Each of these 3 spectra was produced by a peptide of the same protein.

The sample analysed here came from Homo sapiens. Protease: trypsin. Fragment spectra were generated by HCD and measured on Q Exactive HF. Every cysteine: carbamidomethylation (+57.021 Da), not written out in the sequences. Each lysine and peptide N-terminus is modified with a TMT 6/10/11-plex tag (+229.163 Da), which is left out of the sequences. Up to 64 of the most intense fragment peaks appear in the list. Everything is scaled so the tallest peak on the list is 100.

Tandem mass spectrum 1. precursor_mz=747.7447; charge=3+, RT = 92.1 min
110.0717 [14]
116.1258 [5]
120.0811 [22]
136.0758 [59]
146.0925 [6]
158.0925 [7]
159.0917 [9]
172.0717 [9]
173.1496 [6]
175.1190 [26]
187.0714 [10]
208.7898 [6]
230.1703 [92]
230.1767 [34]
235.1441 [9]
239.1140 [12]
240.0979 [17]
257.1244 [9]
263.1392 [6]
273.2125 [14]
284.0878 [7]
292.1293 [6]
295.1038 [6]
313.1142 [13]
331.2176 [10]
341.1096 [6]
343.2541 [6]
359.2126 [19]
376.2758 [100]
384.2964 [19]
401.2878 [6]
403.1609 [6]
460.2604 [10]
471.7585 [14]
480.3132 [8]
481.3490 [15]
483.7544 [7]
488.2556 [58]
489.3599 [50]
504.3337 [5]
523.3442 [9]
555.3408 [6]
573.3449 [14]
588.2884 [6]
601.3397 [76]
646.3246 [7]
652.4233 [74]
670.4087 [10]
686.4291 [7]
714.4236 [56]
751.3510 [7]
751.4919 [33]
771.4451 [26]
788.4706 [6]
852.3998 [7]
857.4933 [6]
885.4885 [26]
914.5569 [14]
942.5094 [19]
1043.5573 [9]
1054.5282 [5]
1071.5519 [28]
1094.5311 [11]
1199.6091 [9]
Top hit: EEIIGNGEQQYVYLK
ID confidence: very high
Matched peaks: 136.0758 imm(Y), 172.0717 int. GN, 187.0714 int. GE, 230.1703 whole tag, 235.1441 int. YV-CO, 257.1244 int. QQ, 263.1392 int. YV, 292.1293 int. QY, 331.2176 a1, 359.2126 b1, 376.2758 y1, 460.2604 a2, 488.2556 b2, 489.3599 y2, 573.3449 a3, 601.3397 b3, 652.4233 y3, 686.4291 a4, 714.4236 b4, 751.4919 y4, 771.4451 b5, 857.4933 a6, 885.4885 b6, 914.5569 y5, 942.5094 b7, 1043.5573 a8, 1054.5282 b8-NH3, 1071.5519 b8, 1199.6091 b9

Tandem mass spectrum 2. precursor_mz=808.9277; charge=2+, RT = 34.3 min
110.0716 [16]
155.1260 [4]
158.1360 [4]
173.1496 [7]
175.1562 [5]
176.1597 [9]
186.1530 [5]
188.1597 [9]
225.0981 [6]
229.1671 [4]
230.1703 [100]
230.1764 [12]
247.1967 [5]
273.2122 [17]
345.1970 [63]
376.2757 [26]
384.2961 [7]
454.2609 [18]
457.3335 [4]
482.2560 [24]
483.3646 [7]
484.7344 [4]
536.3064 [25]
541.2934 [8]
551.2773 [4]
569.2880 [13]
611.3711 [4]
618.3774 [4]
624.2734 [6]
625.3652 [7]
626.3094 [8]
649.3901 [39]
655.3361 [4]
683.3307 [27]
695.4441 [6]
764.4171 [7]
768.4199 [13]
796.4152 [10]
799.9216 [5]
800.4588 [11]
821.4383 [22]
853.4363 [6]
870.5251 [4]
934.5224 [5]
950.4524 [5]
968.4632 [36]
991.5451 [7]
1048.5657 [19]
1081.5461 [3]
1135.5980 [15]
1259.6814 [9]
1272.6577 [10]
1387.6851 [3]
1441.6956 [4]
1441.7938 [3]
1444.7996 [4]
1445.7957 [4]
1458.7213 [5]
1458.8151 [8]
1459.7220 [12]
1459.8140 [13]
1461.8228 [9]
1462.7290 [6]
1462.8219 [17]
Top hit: DHSGGIGDICK
ID confidence: very high
Matched peaks: 110.0716 imm(H), 225.0981 int. HS, 230.1703 whole tag, 345.1970 b1, 376.2757 y1, 454.2609 a2, 482.2560 b2, 484.7344 b8^2, 536.3064 y2, 541.2934 a3, 551.2773 b3-H2O, 569.2880 b3, 626.3094 b4, 649.3901 y3, 655.3361 a5, 683.3307 b5, 764.4171 y4, 768.4199 a6, 796.4152 b6, 799.9216 parent-H2O^2, 821.4383 y5, 853.4363 b7, 934.5224 y6, 950.4524 b8-H2O, 968.4632 b8, 991.5451 y7, 1048.5657 y8, 1081.5461 b9, 1135.5980 y9, 1272.6577 y10

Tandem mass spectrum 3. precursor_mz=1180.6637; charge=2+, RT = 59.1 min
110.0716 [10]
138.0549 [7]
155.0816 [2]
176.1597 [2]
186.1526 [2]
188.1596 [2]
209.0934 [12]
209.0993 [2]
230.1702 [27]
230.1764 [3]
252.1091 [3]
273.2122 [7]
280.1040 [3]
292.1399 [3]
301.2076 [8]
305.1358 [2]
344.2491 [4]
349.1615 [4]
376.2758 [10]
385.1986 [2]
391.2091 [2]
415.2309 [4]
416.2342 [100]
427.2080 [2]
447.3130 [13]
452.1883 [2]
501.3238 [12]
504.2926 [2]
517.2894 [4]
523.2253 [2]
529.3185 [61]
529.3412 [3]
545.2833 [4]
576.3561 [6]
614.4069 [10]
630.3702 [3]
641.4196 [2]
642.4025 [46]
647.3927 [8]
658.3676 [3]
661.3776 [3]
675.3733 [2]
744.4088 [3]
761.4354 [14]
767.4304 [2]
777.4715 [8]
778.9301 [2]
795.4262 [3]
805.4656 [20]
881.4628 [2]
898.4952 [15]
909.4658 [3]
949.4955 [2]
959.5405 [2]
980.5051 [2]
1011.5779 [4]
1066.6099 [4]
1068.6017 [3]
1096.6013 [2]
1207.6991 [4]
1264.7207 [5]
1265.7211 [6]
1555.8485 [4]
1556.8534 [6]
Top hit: ADIIYPGHGPVIHNAEAK
ID confidence: very high
Matched peaks: 110.0716 imm(H), 155.0816 int. PG, 230.1702 whole tag, 252.1091 int. HN, 273.2122 a1, 292.1399 int. PGH, 301.2076 b1, 349.1615 int. PGHG, 376.2758 y1, 391.2091 int. HGPV, 416.2342 b2, 447.3130 y2, 452.1883 int. HNAE, 501.3238 a3, 529.3185 b3, 545.2833 int. PGHGPV, 576.3561 y3, 614.4069 a4, 630.3702 y4-NH3, 642.4025 b4, 647.3927 y4, 675.3733 b11^2, 744.4088 y5-NH3, 761.4354 y5, 777.4715 a5, 805.4656 b5, 881.4628 y6-NH3, 898.4952 y6, 959.5405 b7, 1011.5779 y7, 1068.6017 a8, 1096.6013 b8, 1207.6991 y9, 1264.7207 y10, 1265.7211 y10 13C, 1555.8485 y13, 1556.8534 y13 13C

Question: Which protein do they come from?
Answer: Endoribonuclease LACTB2 (LACTB2, Q53H82).

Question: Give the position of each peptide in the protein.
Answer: DHSGGIGDICK (81-91), EEIIGNGEQQYVYLK (111-125), ADIIYPGHGPVIHNAEAK (192-209).

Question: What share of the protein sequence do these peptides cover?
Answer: They cover 15% of the protein, 44 of its 288 residues.